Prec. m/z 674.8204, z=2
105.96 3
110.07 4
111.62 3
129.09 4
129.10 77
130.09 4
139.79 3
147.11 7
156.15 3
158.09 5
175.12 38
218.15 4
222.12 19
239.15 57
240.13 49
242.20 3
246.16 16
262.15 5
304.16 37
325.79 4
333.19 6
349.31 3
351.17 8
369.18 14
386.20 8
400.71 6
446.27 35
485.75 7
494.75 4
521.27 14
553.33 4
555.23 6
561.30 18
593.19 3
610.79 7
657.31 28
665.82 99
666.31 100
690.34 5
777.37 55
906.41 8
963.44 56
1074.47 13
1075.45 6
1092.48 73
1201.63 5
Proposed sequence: QKEGESEDLASR
Confidence: 0.99
Modified residues: none | Precursor error: -0.3 ppm | Backbone bonds with an ion: 11 of 11 | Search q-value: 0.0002 | Protein: Golgin subfamily A member 2 (GOLGA2, Q08379) | Protein positions: 246-257 | Protein's organism: Homo sapiens | Precursor neutral mass: 1347.626 Da
Interpreted peaks: 158.09 (y1-NH3); 175.12 (y1); 239.15 (b2-H2O); 240.13 (b2-NH3); 262.15 (y2); 333.19 (y3); 369.18 (b3-NH3); 386.20 (b3); 446.27 (y4); 555.23 (b5-NH3); 561.30 (y5); 610.79 (y11²⁺); 665.82 (precursor-H2O²⁺); 666.31 (precursor-NH3²⁺); 690.34 (y6); 777.37 (y7); 906.41 (y8); 963.44 (y9); 1074.47 (y10-H2O); 1075.45 (y10-NH3); 1092.48 (y10)

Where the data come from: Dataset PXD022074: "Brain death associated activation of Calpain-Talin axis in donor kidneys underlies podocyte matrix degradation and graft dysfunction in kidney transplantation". The sample was obtained from Homo sapiens. Conditions of this sample: run type: fraction series; material: kidney cortex biopsy, pooled; fraction: gel slice 06. The enzyme used for digestion was trypsin. Tandem mass spectra were obtained on Q Exactive HF.